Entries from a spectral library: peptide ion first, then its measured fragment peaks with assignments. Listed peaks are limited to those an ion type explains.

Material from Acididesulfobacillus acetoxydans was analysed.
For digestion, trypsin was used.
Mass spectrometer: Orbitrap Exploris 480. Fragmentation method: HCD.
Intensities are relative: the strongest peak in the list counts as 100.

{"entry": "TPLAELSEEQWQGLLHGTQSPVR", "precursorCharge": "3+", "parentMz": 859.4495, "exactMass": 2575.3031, "masses": [101.072,110.072,159.094,171.114,175.120,199.109,294.185,312.193,371.234,383.228,411.223,512.277,586.329,597.364,625.354,638.349,739.896,744.403,853.769,881.461,967.991,976.492,976.988,994.536,1033.018,1097.532,1133.081,1164.651], "heights": [22,37,12,33,46,52,14,57,13,36,16,32,22,14,20,15,20,71,39,61,19,56,100,48,24,27,24,47], "label": ["imm(Q)","imm(H)","imm(W)","a2","y1","b2","b3-18","b3","y3","b4","int(PLAE)","b5","y5","a6","b6","y12-17^2","y13^2","y7","precursor-17^3","y8","y17-17^2","y17^2","y17^2 isotope","y9","y18^2","y19^2","y20^2","y11"]}
Probability: 99%